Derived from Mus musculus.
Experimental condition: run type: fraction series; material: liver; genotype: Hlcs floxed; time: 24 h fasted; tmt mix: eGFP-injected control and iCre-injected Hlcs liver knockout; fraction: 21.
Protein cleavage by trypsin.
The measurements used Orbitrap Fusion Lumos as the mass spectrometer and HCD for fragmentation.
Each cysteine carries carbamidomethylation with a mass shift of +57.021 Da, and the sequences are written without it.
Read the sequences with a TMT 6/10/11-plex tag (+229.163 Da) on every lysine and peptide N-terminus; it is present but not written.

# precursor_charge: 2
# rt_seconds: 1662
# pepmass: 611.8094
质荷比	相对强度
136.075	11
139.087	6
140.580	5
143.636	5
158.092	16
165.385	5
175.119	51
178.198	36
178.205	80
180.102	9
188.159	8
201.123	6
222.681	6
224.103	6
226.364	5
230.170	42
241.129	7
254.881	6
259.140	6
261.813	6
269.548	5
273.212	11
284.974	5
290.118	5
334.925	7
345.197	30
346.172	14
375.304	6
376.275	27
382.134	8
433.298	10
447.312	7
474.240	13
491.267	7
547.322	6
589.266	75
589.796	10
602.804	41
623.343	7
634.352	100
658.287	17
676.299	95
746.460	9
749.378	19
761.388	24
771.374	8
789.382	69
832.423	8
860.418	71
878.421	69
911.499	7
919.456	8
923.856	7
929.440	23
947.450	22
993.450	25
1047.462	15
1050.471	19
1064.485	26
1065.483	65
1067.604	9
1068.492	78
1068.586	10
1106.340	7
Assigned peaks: 634.352 -> y6+, 676.299 -> b4+, 589.266 -> b3+, 860.418 -> b6+, 878.421 -> y8+, 789.382 -> b5+, 175.119 -> y1+, 230.170 -> tag ion, 602.804 -> parent-H2O++, 345.197 -> b1+, 761.388 -> a5+, 929.440 -> b7-H2O+, 947.450 -> b7+, 749.378 -> y7+, 658.287 -> b4-H2O+, 158.092 -> y1-NH3+, 346.172 -> y3-NH3+, 474.240 -> b2+, 771.374 -> b5-H2O+, 832.423 -> a6+, 919.456 -> a7+, 259.140 -> y2-NH3+, 547.322 -> y5+, 201.123 -> internal SL
Putative IDs:
1. DEDSLASTR: 99%
Modified residues: only the fixed ones
Explained intensity: 59%
Protein match: tRNA methyltransferase 10 homolog C (Trmt10c, Q3UFY8)
Protein positions: 82-90
Protein's organism: Mus musculus
Order taken from the database: none